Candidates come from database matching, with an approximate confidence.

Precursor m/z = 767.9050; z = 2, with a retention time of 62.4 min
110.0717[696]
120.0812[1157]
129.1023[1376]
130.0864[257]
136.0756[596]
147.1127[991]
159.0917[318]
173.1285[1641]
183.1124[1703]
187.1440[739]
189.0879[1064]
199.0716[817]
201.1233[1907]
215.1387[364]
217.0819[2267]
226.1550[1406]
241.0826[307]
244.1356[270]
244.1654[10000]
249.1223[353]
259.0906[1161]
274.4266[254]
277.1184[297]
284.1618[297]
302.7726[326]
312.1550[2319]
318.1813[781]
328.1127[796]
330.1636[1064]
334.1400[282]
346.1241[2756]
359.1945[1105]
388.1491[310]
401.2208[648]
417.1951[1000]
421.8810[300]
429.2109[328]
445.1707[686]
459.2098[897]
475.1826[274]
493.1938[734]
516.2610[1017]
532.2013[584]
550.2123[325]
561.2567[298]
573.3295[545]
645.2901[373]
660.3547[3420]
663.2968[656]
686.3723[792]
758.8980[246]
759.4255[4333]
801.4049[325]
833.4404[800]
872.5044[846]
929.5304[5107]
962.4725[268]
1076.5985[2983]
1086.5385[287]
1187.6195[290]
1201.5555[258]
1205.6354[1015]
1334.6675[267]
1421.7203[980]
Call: ISEEFGIVSTLDPK
Confidence: 0.99
Modifications: none; Elemental formula: C69H111N15O24; Theoretical neutral mass: 1533.7926 Da; Mass error: +1.8 ppm; Backbone bonds with an ion: 12 of 13
Fragment annotation: imm(F) at 120.0812 | y(1)-H2O at 129.1023 | y(1)-NH3 at 130.0864 | y(1) at 147.1127 | a(2) at 173.1285 | b(2)-H2O at 183.1124 | int TL-CO at 187.1440 | int ST at 189.0879 | int SE-H2O at 199.0716 | b(2) at 201.1233 | int TL at 215.1387 | int SE at 217.0819 | y(2)-H2O at 226.1550 | int EE-H2O at 241.0826 | y(2) at 244.1654 | int EF-CO at 249.1223 | int EE at 259.0906 | int EF at 277.1184 | b(3)-H2O at 312.1550 | int FGI at 318.1813 | int SEE-H2O at 328.1127 | b(3) at 330.1636 | int EFG at 334.1400 | int SEE at 346.1241 | y(3) at 359.1945 | int STLD at 417.1951 | b(4) at 459.2098 | int SEEF at 493.1938 | y(5) at 573.3295 | b(6)-H2O at 645.2901 | y(6) at 660.3547 | b(6) at 663.2968 | parent-H2O 2+ at 758.8980 | y(7) at 759.4255 | y(8) at 872.5044 | y(9) at 929.5304 | b(9) at 962.4725 | y(10) at 1076.5985 | y(11)-H2O at 1187.6195 | y(11) at 1205.6354 | y(12) at 1334.6675 | y(13) at 1421.7203

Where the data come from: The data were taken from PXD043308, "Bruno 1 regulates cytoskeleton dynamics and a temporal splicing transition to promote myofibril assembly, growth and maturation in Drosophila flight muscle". The sample was prepared from Drosophila melanogaster. Recorded for this sample: material: flight muscle. Protease: trypsin. Spectra were recorded on Q Exactive HF using HCD fragmentation.